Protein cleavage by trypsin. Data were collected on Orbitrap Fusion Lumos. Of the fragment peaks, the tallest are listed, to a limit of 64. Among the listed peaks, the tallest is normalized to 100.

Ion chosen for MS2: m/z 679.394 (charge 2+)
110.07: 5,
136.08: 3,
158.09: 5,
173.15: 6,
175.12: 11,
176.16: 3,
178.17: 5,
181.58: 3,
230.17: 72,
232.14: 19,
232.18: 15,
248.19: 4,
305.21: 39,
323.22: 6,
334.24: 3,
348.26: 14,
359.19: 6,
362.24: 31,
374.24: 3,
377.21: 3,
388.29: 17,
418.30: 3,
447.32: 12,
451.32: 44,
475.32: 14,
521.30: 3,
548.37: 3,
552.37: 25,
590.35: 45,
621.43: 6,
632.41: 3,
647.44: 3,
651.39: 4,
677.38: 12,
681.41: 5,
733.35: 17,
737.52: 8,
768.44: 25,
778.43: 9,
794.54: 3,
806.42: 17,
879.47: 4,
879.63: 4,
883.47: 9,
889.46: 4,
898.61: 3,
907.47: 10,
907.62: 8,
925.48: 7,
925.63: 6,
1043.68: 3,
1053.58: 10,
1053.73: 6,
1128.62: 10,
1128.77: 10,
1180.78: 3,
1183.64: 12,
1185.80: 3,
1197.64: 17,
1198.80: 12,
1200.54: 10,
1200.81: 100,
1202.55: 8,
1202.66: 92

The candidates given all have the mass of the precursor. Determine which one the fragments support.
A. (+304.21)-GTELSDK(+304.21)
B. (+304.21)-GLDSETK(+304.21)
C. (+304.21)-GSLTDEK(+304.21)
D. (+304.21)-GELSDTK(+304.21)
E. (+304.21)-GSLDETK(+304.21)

Chosen: B ((+304.21)-GLDSETK(+304.21)). b and y ions matched to peaks: 3 for A, 11 for B, 4 for C, 5 for D and 7 for E.

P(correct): 0.99
Labelled peaks:
305.21: tag ion
334.24: a1
362.24: b1
447.32: a2
451.32: y1
475.32: b2
552.37: y2
590.35: b3
677.38: b4
681.41: y3
768.44: y4
778.43: a5
806.42: b5
879.47: a6
883.47: y5
889.46: b6-H2O
907.47: b6